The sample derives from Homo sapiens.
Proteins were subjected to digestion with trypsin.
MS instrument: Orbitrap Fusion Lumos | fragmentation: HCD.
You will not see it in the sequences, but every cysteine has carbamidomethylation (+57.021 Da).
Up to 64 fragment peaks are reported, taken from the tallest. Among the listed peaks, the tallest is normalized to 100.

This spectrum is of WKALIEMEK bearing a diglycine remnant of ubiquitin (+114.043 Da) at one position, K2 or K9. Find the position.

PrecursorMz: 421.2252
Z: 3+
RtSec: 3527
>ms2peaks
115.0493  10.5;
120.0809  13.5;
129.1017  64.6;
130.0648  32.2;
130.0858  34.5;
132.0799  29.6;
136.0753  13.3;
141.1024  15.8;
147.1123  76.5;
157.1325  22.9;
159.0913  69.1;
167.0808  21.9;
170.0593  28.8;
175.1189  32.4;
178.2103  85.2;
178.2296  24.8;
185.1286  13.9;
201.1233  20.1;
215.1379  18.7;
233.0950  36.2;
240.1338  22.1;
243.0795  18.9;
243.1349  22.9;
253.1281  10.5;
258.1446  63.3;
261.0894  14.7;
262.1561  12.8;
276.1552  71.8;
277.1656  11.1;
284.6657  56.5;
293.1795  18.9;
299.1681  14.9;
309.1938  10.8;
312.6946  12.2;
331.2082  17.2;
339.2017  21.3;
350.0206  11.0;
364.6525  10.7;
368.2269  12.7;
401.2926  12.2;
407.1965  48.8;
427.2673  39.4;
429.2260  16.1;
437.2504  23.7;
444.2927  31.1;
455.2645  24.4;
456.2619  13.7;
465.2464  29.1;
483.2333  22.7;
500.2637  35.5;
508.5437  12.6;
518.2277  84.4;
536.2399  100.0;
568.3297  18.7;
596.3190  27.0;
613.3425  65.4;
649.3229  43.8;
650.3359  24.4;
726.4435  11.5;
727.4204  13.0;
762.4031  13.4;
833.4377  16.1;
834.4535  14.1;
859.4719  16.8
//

Supporting ion data: y1 at 147.1123, y2 at 276.1552 and y4 at 536.2399. Fit: K2, not K9. The site turns out to be K2: WK[GG]ALIEMEK.

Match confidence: 0.99
Annotation: 536.24 y4, 518.23 y4-H2O, 147.11 y1, 276.16 y2, 159.09 imm W, 613.34 b4, 129.10 y1-H2O, 258.14 y2-H2O, 407.20 y3, 649.32 y5, 427.27 int K[GG]AL, 233.10 int EM-CO, 500.26 b3, 130.09 y1-NH3, 596.32 b4-NH3, 243.13 int IE, 157.13 int AL-CO, 483.23 b3-NH3, 243.08 int EM-H2O, 215.14 int IE-CO, 429.23 b2, 833.44 y7, 261.09 int EM, 185.13 int AL, 762.40 y6, 726.44 b5